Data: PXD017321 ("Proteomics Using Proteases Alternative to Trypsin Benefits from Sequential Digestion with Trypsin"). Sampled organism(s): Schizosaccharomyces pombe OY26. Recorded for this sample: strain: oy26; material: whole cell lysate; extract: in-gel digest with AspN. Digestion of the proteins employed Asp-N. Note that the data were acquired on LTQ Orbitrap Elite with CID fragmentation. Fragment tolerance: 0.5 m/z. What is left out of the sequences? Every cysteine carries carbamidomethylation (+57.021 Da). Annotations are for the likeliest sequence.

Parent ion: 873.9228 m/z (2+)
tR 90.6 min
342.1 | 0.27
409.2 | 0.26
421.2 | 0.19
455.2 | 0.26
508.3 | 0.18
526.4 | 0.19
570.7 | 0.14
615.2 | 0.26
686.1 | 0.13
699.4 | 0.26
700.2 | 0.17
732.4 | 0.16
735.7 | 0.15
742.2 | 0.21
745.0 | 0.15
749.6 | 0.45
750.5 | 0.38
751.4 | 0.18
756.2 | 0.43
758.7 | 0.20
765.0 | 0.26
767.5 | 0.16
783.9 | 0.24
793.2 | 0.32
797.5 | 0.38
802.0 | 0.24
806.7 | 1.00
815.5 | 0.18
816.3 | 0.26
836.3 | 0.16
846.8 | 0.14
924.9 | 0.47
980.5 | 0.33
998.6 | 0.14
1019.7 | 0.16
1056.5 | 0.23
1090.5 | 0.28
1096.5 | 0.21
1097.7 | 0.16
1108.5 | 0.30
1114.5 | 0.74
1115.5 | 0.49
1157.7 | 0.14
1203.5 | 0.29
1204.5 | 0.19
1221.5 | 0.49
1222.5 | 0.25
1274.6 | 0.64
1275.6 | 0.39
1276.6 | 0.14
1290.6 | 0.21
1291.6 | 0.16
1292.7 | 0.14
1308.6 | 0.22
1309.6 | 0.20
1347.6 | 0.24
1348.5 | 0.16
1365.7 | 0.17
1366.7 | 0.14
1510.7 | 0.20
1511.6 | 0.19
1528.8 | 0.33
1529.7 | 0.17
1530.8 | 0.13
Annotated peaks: 767.5 y7; 1114.5 y10 +PHI; 1274.6 y11 +C; 745.0 y13^2+ +TI; 980.5 b8; 1108.5 b9 +Q; 1221.5 b10 +L; 1308.6 b11 +S; 1365.7 b12 +G; 1528.8 b13 +Y; 765.0 b13^2+; 815.5 b14^2+ +T; 421.2 y4-H2O; 508.3 y5-H2O; 342.1 b3-H2O; 455.2 b4-H2O; 615.2 b5-H2O; 1090.5 b9-H2O; 1203.5 b10-H2O; 1290.6 b11-H2O; 1347.6 b12-H2O; 1510.7 b13-H2O; 1115.5 y10 M+1; 1222.5 b10 M+1; 1275.6 y11 M+1; 1309.6 b11 M+1; 1348.5 b12-H2O M+1; 1366.7 b12 M+1; 1529.7 b13 M+1
Sequences that fit:
#1 EETICPHIQLSGYTV [99%]
Modified residues: only the fixed ones; Formula: C76H119N19O26S; Cleavages seen: 10 of 14; Precursor neutral mass: 1745.831 Da